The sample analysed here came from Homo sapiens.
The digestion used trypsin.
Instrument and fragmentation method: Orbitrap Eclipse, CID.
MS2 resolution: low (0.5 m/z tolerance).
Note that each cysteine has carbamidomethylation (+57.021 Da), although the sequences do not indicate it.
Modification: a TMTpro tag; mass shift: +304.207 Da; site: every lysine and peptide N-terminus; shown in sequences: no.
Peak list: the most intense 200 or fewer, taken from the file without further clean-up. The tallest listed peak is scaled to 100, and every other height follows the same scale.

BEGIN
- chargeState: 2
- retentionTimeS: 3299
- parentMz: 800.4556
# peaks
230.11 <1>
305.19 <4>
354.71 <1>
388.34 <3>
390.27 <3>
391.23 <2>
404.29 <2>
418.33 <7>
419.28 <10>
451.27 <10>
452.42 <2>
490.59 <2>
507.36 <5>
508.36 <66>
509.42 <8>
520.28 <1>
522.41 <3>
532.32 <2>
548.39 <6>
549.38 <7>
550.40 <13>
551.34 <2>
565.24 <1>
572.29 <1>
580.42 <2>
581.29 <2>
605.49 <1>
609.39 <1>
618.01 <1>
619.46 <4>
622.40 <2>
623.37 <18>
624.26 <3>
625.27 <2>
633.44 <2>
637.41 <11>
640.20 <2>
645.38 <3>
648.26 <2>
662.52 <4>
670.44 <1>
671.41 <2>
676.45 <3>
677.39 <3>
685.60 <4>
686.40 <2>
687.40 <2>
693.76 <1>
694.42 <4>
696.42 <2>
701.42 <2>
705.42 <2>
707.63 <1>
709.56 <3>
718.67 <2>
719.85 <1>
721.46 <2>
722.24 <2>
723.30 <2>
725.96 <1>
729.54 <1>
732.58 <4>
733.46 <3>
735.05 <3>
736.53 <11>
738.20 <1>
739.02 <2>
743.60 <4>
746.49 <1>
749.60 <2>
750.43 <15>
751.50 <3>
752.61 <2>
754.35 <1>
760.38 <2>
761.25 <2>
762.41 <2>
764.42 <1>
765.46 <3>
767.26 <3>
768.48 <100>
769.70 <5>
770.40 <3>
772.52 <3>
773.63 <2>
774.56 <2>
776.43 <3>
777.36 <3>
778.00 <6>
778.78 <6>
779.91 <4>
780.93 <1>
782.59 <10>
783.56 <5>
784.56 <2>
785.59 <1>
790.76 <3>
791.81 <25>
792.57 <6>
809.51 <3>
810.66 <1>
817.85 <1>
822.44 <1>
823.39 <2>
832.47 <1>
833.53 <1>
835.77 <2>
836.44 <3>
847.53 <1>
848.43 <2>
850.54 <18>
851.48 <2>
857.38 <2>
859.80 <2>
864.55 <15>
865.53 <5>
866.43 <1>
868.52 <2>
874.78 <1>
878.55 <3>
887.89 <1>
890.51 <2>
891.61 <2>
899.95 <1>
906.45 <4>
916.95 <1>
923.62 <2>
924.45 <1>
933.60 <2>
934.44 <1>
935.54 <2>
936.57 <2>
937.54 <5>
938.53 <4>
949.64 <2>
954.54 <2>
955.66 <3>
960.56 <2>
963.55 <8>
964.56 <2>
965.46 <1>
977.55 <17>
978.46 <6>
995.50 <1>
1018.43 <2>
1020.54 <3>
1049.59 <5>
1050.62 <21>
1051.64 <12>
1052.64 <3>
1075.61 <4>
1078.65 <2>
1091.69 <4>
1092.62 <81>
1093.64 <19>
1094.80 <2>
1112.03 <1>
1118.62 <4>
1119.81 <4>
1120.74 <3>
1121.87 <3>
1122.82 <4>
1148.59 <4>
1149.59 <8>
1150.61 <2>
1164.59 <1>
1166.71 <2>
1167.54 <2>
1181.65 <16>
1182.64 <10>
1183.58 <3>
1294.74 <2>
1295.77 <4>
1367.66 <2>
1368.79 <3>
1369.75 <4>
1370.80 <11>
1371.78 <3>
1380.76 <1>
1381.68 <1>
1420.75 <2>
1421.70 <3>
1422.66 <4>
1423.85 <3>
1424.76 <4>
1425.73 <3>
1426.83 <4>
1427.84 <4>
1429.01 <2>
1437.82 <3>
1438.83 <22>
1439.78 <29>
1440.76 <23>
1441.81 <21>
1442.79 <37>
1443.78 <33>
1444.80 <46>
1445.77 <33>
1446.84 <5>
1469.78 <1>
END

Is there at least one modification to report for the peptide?
Modifications to report: none.

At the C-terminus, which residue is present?
Lysine, written K.

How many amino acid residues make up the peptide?
9 residues in total.

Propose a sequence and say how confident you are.
NMSLNIDGK
Assignment confidence: 99%
Close rivals: -

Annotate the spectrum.
| m/z | ion |
|---|---|
| 419.28 | b1 |
| 451.27 | y1 |
| 452.42 | y1 iso1 |
| 508.36 | y2 |
| 509.42 | y2 iso1 |
| 522.41 | a2 |
| 550.40 | b2 |
| 551.34 | b2 iso1 |
| 623.37 | y3 |
| 624.26 | y3 iso1 |
| 637.41 | b3 |
| 736.53 | y4 |
| 750.43 | b4 |
| 751.50 | b4 iso1 |
| 791.81 | precursor-18^2 |
| 850.54 | y5 |
| 851.48 | y5 iso1 |
| 864.55 | b5 |
| 865.53 | b5 iso1 |
| 963.55 | y6 |
| 964.56 | y6 iso1 |
| 977.55 | b6 |
| 978.46 | b6 iso1 |
| 1050.62 | y7 |
| 1051.64 | y7 iso1 |
| 1075.61 | b7-17 |
| 1092.62 | b7 |
| 1093.64 | b7 iso1 |
| 1149.59 | b8 |
| 1150.61 | b8 iso1 |
| 1181.65 | y8 |
| 1182.64 | y8 iso1 |

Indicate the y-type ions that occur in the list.
y1, y2, y3, y4, y5, y6, y7 and y8.

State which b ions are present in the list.
b1, b2, b3, b4, b5, b6, b7 and b8.

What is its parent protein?
GTP-binding protein Di-Ras1 (DIRAS1, O95057), residues 172 to 180.